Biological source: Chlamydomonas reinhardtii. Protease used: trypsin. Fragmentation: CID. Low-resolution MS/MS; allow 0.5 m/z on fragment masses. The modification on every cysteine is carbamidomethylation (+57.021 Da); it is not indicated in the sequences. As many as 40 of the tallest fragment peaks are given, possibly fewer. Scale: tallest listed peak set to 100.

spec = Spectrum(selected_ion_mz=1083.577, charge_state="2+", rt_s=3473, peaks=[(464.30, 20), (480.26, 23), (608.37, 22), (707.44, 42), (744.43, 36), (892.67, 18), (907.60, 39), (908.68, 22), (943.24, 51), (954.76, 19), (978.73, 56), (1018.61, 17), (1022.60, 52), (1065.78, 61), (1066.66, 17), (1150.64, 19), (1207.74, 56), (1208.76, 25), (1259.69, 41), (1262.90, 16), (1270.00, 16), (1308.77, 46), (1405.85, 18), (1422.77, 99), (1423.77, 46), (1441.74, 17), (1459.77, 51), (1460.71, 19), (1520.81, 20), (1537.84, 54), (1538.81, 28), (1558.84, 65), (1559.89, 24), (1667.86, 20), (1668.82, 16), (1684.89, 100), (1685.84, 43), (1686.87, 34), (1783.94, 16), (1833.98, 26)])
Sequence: PLATVFDNTGKDTVVQFSVK
How sure: 0.99
Formula: C98H156N24O31
Calculated monoisotopic mass: 2165.1368 Da
Cleavages seen: 15 of 19
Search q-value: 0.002
Protein: Calreticulin (Q9STD3)
Position in protein: 80-99
Neutral mass: 2165.139 Da
Stretches of unproven order: P1-L2, T13-V14, S18-K20
Interpreted peaks: y4+ 480.26, y5+ 608.37, y6+ 707.44, y8+ 907.60, y9+ 1022.60, y10+ 1150.64, y11+ 1207.74, y12+ 1308.77, y13+ 1422.77, y14+ 1537.84, y15+ 1684.89, y16+ 1783.94, y16++ 892.67, y17++ 943.24, y18++ 978.73, b7+ 744.43, b12+ 1259.69, b14+ 1459.77, b15+ 1558.84, b17+ 1833.98, y13-NH3+ 1405.85, y14-NH3+ 1520.81, y15-NH3+ 1667.86, b5-H2O+ 464.30, b14-H2O+ 1441.74, y8+ M+1 908.68, y11+ M+1 1208.76, y13+ M+1 1423.77, b14+ M+1 1460.71, y14+ M+1 1538.81, b15+ M+1 1559.89, y15-NH3+ M+1 1668.82, y15+ M+1 1685.84